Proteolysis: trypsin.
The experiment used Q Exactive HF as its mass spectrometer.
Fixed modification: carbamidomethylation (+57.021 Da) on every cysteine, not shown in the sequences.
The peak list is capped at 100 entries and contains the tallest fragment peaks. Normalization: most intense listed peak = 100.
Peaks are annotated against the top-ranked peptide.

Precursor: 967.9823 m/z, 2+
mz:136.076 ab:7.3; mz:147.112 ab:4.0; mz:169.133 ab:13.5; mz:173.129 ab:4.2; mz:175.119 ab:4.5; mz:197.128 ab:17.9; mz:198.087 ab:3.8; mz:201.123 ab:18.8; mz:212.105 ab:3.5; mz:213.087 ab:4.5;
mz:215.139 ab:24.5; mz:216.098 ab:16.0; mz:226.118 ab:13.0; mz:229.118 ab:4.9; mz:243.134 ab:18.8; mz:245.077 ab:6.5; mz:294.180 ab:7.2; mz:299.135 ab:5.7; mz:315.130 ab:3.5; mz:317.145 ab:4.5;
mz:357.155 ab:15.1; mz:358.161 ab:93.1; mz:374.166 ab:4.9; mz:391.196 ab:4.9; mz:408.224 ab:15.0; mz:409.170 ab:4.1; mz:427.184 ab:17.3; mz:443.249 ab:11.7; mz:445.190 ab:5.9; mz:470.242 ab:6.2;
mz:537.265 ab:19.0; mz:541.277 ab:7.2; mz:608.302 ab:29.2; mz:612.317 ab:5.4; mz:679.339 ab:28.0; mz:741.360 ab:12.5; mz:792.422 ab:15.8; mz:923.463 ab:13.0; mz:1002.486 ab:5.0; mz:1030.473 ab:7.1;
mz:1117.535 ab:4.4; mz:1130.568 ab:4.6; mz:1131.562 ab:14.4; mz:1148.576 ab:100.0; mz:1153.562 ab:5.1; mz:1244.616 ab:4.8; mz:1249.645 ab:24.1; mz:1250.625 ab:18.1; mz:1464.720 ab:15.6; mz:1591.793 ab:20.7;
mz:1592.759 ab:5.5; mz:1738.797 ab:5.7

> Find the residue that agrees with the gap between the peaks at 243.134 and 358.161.
For a gap of 115.027, the match is aspartate (D), with residue mass 115.027.

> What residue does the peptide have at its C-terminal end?
It is lysine (K).

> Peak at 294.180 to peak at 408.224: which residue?
It works out to 114.044, which fits asparagine (N) (residue mass 114.043).

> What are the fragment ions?
y1	147.112
int. LS-CO	173.129
int. SQ-H2O	198.087
int. LS	201.123
a2	215.139
int. SQ	216.098
int. PQ	226.118
int. DL	229.118
b2	243.134
int. ED	245.077
y2	294.180
int. SQT-H2O	299.135
int. AEN	315.130
int. SQT	317.145
int. PQM	357.155
b3	358.161
y3-NH3	391.196
y3	408.224
int. EDLS	445.190
int. PQML	470.242
y4	537.265
int. PQMLA	541.277
y5	608.302
int. PQMLAA	612.317
y6	679.339
y7	792.422
y8	923.463
y10-H2O	1130.568
y10	1148.576
y13	1464.720

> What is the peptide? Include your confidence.
- IEDLSQTPQMLAAENFK 99%

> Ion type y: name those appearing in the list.
y1, y2, y3, y4, y5, y6, y7, y8, y10 and y13.

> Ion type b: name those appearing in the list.
b2 and b3.